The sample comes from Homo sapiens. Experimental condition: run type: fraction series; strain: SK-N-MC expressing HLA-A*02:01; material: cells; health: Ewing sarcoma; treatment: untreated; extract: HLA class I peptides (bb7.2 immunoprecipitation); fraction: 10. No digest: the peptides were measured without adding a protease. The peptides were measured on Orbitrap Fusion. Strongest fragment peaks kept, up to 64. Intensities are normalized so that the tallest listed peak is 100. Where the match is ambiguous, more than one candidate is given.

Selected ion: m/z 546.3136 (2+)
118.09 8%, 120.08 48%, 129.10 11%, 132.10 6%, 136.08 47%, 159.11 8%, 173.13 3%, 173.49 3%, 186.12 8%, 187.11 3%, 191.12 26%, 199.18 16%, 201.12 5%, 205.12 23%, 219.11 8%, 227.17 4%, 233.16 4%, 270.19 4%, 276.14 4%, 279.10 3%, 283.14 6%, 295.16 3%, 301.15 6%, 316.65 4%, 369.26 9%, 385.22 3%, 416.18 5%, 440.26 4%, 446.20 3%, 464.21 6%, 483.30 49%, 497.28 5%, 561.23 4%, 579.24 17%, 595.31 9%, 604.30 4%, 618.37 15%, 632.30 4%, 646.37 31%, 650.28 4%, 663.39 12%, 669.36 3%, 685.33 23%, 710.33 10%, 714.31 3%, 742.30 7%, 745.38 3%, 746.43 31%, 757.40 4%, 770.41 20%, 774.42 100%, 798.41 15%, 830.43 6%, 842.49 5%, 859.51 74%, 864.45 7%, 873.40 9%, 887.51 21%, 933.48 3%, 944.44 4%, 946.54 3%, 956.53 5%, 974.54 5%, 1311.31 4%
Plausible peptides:
1) RLVNYQISV 99%
Modifications: none; Monoisotopic mass: 1090.6135 Da; Error: -0.8 ppm; Explained intensity: 53%; Bond coverage: 7 of 8; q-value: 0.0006; Source protein: Putative inactive beta-glucuronidase-like protein SMA3 (GUSBP1, Q15486); Protein positions: 17-25; Taxon: Homo sapiens
Labelled peaks:
118.09,y1
136.08,Y immonium
187.11,y2-H2O
205.12,y2
270.19,b2
369.26,b3
483.30,b4
618.37,a5
646.37,b5
746.43,a6
757.40,b6-NH3
774.42,b6
859.51,a7
887.51,b7
946.54,a8
956.53,b8-H2O
974.54,b8